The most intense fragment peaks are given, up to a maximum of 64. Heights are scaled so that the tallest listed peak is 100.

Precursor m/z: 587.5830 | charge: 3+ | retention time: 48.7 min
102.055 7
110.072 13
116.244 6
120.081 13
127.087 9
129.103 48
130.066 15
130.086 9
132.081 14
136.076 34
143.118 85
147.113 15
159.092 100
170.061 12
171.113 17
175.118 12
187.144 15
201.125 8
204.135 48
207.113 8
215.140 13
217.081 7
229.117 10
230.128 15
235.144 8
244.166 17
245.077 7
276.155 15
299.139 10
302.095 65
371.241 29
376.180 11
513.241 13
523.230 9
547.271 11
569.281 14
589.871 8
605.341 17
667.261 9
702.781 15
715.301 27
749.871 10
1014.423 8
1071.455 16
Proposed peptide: AVWADM[Oxidation]GPAMSDHGDGK
Assignment confidence: 98%
Calculated mass: 1759.7294 Da | Precursor error: -1.3 ppm | Intensity explained: 51%
Matched peaks: 147.113 (y1), 204.135 (y2), 376.180 (y4), 513.241 (y5), 715.301 (y7), 1014.423 (y10), 1071.455 (y11), 667.261 (y13^2), 702.781 (y14^2), 171.113 (b2), 129.103 (y1-H2O), 130.086 (y1-NH3), 143.118 (a2), 110.072 (imm. H), 159.092 (imm. W)

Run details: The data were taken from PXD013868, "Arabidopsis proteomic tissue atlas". The sample derives from Arabidopsis thaliana. Conditions of this sample: strain: Columbia-0; genotype: wild type. Proteins were subjected to digestion with trypsin. Spectra from Q Exactive HF, fragmentation method HCD.